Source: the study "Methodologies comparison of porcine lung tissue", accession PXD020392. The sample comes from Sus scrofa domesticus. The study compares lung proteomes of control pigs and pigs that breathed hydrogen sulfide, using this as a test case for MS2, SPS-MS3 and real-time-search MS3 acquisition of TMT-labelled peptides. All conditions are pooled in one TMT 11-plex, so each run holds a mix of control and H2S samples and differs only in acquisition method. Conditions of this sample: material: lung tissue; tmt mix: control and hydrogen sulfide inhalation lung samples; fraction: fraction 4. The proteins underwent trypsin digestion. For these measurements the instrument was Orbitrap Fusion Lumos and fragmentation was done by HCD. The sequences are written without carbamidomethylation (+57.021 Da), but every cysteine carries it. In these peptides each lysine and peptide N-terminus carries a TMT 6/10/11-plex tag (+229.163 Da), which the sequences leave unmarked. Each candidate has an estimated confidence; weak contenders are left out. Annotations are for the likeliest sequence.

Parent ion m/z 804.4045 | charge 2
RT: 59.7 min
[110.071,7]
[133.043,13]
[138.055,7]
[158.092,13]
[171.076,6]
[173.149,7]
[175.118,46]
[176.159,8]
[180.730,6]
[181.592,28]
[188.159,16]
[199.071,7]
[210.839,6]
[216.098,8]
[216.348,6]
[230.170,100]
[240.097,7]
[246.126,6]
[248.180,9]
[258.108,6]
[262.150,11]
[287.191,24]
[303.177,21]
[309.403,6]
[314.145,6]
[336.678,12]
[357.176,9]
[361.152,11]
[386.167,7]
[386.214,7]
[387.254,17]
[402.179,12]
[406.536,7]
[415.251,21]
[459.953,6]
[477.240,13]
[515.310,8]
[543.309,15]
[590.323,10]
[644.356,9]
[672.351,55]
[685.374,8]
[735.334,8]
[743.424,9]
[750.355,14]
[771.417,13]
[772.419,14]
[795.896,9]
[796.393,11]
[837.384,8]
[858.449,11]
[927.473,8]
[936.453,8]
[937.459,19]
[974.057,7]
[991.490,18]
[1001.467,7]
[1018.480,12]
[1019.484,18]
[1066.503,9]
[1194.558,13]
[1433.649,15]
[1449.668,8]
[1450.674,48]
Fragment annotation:
230.170	cleaved tag
672.351	b4
175.118	y1
287.191	b1
415.251	b2
387.254	a2
543.309	b3
750.355	y6
158.092	y1-NH3
133.043	immonium C(cam)
477.240	y4
771.417	b5
1018.480	b7
402.179	internal-CLQ
262.150	y2
858.449	b6
361.152	internal-SCL
796.393	p-NH3²⁺ 13C
590.323	y5
743.424	a5
795.896	p-NH3²⁺
357.176	internal-QEV
644.356	a4
837.384	y7
936.453	y8
515.310	a3
386.167	internal-QQE
Top hit: GQQEVSCLQSSR
Assignment confidence: very high, 99%
Mods: only the fixed ones | Molecular formula: C61[13C]4H111N20[15N]O24S | Precursor error: +0.5 ppm | Bonds covered: 10 of 11 | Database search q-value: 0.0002 | Residues the ladder does not order: Q9-S10